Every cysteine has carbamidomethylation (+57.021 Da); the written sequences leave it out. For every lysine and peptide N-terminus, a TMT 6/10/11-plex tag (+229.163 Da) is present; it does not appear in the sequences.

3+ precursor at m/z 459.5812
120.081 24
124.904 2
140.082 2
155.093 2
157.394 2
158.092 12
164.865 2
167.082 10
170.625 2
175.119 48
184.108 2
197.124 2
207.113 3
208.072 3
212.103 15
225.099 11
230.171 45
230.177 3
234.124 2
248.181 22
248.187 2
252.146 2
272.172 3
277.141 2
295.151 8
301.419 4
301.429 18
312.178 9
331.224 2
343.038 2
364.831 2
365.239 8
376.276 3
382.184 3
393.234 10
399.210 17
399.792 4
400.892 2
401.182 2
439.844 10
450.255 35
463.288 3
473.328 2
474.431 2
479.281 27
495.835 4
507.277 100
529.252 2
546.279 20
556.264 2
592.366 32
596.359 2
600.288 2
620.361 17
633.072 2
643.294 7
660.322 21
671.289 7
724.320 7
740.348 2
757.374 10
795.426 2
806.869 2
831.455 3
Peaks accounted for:
175.12: y1+ +R
312.18: y2+ +H
399.21: y3+ +S
546.28: y4+ +F
660.32: y5+ +N
757.37: y6+ +P
393.23: b1+ +Y
450.26: b2+ +G
507.28: b3+ +G
620.36: b4+ +I
831.46: b6+ +PN
158.09: y1-NH3+
295.15: y2-NH3+
382.18: y3-NH3+
529.25: y4-NH3+
643.29: y5-NH3+
740.35: y6-NH3+
365.24: a1+
479.28: a3+
592.37: a4+
184.11: internal PN-CO
212.10: internal PN
225.10: internal SH
120.08: immonium F
230.17: whole tag
Proposed sequence: YGGIPNFSHR
Match confidence: 99%
Next best: none found
Modifications: only the fixed ones; Molecular formula: C60[13C]4H94N17[15N]O16; Monoisotopic mass: 1375.7200 Da; Error: +1.3 ppm; Matched intensity: 77%; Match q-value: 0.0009; Source protein: Trimethylguanosine synthase (Tgs1, Q923W1); Position in protein: 450-459; Species: Mus musculus; Measured neutral mass: 1375.722 Da

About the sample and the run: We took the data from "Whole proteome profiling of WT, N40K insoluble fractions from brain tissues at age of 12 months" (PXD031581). This one is from Mus musculus. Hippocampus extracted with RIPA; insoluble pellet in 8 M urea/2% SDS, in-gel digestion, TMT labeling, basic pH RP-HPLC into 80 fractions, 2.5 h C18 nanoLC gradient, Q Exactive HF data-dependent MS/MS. Sample conditions: run type: fraction series; material: hippocampus; time: 12 months of age; extract: RIPA-insoluble fraction (8 M urea, 2% SDS); tmt mix: wild type and N40K transgenic; fraction: 15. Proteins were proteolysed with trypsin. Mass spectrometer Q Exactive HF, fragmentation HCD.